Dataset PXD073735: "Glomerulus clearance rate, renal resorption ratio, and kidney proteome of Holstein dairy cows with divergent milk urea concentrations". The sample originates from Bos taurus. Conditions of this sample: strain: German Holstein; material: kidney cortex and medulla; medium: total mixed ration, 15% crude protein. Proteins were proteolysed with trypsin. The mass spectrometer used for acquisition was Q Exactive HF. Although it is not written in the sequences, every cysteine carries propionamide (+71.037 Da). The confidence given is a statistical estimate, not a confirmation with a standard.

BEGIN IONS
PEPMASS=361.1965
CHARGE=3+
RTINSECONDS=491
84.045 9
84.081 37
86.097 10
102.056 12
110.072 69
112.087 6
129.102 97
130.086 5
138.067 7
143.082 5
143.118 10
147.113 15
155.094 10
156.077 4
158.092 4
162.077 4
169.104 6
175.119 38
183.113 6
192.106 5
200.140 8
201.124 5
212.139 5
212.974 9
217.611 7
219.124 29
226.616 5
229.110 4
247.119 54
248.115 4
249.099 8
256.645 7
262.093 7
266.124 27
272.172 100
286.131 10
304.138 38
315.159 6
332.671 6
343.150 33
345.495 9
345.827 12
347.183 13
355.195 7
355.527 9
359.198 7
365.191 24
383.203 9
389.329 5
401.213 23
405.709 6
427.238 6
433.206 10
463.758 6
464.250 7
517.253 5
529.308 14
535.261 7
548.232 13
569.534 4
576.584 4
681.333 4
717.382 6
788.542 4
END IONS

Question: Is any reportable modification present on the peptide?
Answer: No, none.

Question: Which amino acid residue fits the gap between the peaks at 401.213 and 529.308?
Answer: Measured gap 128.095 versus residue mass 128.095: a match to lysine (K).

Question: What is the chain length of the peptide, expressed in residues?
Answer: Residues: 9.

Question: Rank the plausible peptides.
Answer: HQVSTKEPR
Confidence: confident
Also possible: -

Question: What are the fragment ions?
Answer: [(272.172, "y_2"), (110.072, "imm H"), (175.119, "y_1"), (84.081, "imm K-NH3"), (266.124, "b_2"), (365.191, "b_3"), (401.213, "y_3"), (529.308, "y_4"), (347.183, "b_3-H2O"), (102.056, "imm E"), (84.045, "imm E-H2O"), (355.527, "precursor-H2O+++ isotope"), (383.203, "y_3-H2O"), (249.099, "b_2-NH3"), (355.195, "precursor-H2O+++"), (256.645, "y_4-NH3++"), (535.261, "b_5-H2O"), (359.198, "y_6++"), (464.250, "y_8-NH3++"), (217.611, "b_4-H2O++"), (112.087, "imm R-NH3"), (717.382, "y_6"), (405.709, "b_7++"), (463.758, "y_8-H2O++"), (332.671, "b_6-NH3++"), (226.616, "b_4++"), (192.106, "y_3-H2O++"), (248.115, "b_2-H2O"), (158.092, "y_1-NH3")]